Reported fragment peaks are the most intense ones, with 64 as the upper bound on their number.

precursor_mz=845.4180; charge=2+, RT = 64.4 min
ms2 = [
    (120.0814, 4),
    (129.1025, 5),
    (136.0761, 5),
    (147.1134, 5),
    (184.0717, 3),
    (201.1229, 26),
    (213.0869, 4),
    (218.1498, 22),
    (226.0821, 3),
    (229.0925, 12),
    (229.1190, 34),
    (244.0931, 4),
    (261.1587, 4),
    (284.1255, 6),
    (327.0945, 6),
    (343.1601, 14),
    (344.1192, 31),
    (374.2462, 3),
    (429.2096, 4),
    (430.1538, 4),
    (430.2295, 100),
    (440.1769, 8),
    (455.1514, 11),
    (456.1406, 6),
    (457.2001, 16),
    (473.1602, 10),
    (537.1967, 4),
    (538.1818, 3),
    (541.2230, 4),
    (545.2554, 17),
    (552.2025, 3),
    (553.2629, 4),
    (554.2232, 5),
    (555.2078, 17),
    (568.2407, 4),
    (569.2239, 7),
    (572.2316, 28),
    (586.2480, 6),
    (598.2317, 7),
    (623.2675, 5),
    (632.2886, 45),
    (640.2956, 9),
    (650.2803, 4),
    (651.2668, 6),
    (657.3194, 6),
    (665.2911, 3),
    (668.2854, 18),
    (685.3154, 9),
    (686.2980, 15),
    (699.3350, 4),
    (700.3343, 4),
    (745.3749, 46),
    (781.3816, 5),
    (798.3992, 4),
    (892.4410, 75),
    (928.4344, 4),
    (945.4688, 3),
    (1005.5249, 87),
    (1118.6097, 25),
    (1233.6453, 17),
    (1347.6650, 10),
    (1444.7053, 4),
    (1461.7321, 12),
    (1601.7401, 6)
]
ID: VENNDILFLSDPDAK (confidence 99%)
Modifications: none; Chemical formula: C74H116N18O27; Theoretical neutral mass: 1688.8257 Da; Error: -2.5 ppm; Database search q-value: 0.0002; Protein's organism: Aspergillus oryzae; Neutral mass: 1688.821 Da; Residues whose order the peaks leave open: V1-E2, P12-D13
Fragment ions:
120.08  Imm-F
129.10  y1-H2O
147.11  y1
201.12  a2
213.09  internal-DP
218.15  y2
226.08  internal-EN-H2O
229.09  internal-NN
229.12  b2
244.09  internal-EN
261.16  internal-LF
284.13  internal-PDA
343.16  b3
344.12  internal-NND
374.25  internal-ILF
429.21  a4
430.23  y4
440.18  b4-NH3
457.20  b4
473.16  internal-ENND
545.26  y5
554.22  b5-H2O
555.21  b5-NH3
572.23  b5
632.29  y6
657.32  a6
668.29  b6-NH3
685.32  b6
745.37  y7
798.40  b7
892.44  y8
928.43  b8-NH3
945.47  b8
1005.52  y9
1118.61  y10
1233.65  y11
1444.71  y13-NH3
1461.73  y13

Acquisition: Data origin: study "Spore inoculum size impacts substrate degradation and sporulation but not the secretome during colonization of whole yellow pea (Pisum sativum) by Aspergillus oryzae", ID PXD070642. Species in the dataset: Lathyrus oleraceus and Aspergillus oryzae RIB40. Aqueous extracts of colonized peas; SDC lysis, TCEP/CAA reduction-alkylation, Lys-C/trypsin digestion, C18 cleanup; nanoLC C18 85 min gradient, Orbitrap Exploris 480 DDA HCD, technical triplicates. Enzyme used for proteolysis: trypsin. Instrument | Orbitrap Exploris 480.